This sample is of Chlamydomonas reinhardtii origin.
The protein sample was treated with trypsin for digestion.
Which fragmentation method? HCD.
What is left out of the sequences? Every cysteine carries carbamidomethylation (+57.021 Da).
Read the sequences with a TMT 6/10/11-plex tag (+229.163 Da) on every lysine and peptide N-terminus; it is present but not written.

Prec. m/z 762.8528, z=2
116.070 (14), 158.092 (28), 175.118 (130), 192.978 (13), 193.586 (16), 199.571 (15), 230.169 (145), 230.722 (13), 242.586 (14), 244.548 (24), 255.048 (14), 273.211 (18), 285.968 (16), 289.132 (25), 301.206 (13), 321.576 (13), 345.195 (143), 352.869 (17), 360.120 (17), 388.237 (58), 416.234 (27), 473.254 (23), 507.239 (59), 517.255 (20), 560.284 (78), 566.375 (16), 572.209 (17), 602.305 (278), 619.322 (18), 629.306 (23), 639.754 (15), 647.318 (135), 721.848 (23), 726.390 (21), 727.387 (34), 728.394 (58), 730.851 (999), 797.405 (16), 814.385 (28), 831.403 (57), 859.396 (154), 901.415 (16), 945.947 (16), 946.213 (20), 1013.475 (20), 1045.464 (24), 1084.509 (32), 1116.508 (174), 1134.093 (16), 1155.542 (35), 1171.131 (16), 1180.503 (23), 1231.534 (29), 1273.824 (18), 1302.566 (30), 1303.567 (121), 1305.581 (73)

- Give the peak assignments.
  175.118 y1 +R
1180.503 y12
345.195 b1 +D
416.234 b2 +A
473.254 b3 +G
560.284 b4 +S
647.318 b5 +S
859.396 b7 +PD
158.092 y1-NH3
289.132 y2-NH3
602.305 y6-CH4SO
814.385 y8-CH4SO
901.415 y9-CH4SO
1045.464 y11-CH4SO
1116.508 y12-CH4SO
629.306 b5-H2O
1013.475 b9-CH4SO
1084.509 b10-CH4SO
1155.542 b11-CH4SO
388.237 a2
619.322 a5
831.403 a7
730.851 precursor-CH4SO++
360.120 PDM(+15.99) internal
230.169 cleaved tag

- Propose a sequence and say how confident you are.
  DAGSSPDM(+15.99)AAAMR
Estimated probability: 90%
Could also be: DAGSSPDMAAAM(+15.99)R (5%)
Positional isomers that this scan does not fully resolve.

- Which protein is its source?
  Uncharacterized protein (CHLRE_16g674600v5, A0A2K3CVH4), residues 206 to 218.

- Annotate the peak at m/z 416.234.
  The ion observed at m/z 416.234 is b2. It represents the first 2 residues (DA), charge 1+.